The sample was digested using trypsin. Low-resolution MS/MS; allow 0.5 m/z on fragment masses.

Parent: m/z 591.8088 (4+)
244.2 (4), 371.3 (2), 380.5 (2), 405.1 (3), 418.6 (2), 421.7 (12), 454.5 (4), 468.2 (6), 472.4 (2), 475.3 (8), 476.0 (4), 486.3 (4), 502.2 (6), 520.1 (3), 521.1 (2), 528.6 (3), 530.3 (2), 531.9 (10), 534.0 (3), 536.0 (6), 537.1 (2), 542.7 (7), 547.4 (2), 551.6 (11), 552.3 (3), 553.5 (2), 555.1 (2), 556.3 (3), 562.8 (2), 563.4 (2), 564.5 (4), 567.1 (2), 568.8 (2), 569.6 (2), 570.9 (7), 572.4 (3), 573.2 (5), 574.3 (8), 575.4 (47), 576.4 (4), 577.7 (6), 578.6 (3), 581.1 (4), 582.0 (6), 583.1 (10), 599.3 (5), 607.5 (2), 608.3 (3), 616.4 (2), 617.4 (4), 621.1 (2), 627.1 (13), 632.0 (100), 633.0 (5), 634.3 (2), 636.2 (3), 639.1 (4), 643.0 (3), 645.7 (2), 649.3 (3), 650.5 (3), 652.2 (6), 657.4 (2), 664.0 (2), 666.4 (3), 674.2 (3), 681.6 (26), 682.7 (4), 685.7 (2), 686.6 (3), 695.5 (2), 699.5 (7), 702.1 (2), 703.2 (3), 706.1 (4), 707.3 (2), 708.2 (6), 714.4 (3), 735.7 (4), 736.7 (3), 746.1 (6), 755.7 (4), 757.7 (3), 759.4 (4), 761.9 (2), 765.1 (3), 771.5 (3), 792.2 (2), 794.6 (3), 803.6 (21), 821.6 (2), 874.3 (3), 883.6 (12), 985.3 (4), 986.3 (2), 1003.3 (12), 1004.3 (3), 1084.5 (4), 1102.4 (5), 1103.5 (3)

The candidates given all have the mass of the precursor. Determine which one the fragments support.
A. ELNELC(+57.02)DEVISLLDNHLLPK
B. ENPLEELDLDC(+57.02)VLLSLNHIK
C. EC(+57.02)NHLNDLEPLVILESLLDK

It is A, ELNELC(+57.02)DEVISLLDNHLLPK. Matching b and y ions: 22 for A, 8 for B and 5 for C.

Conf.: very strong
Peak assignments: y2 (244.2) | y11^3+ (421.7) | y8^2+ (475.3) | b4 (486.3) | y9^2+ (531.9) | y10^2+ (575.4) | y16^3+ (627.1) | y11^2+ (632.0) | y12^2+ (681.6) | b6 (759.4) | y14^2+ (803.6) | b7 (874.3) | y15^2+ (883.6) | b8 (1003.3) | b8 M+1 (1004.3) | b9 (1102.4) | b9 M+1 (1103.5)